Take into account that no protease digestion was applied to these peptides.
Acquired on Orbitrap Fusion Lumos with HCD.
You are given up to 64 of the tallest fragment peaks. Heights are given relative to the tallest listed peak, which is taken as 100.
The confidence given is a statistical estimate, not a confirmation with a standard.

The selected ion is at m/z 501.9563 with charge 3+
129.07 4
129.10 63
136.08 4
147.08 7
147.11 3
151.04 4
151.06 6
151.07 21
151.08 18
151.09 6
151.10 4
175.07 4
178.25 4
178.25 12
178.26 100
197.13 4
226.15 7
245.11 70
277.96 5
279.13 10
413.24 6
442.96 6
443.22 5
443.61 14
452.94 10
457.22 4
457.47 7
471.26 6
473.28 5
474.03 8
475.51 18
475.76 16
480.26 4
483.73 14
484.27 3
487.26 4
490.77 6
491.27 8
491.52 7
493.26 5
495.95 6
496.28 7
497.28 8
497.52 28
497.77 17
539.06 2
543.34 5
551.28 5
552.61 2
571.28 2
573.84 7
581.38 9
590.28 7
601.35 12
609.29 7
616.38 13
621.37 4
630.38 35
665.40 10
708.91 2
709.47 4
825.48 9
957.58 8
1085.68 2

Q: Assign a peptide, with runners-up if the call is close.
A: SSKTFKPKKNIPE
Confidence: 99%

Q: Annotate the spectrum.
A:
mz,ion
245.11,y2
630.38,b11(2+)
601.35,y10(2+)
665.40,y11(2+)
581.38,internal PKKNI
825.48,y7
573.84,b10(2+)
147.08,a2
496.28,prec-17(3+)
495.95,prec-18(3+)
413.24,y7(2+)
551.28,b5
175.07,b2
621.37,b11-18(2+)
708.91,y12(2+)

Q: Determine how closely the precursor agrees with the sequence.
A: The deviation from the calculated m/z of 501.9558 is +0.9 ppm.

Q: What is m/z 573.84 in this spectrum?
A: m/z 573.84 = b10(2+); the first 10 residues (SSKTFKPKKN), charge 2+.

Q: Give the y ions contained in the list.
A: y2, y7, y10, y11 and y12.

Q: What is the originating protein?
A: MOB kinase activator 1A (MOB1A, Q9H8S9), residues 9 to 21; the same sequence is also encoded elsewhere (other genes: 1).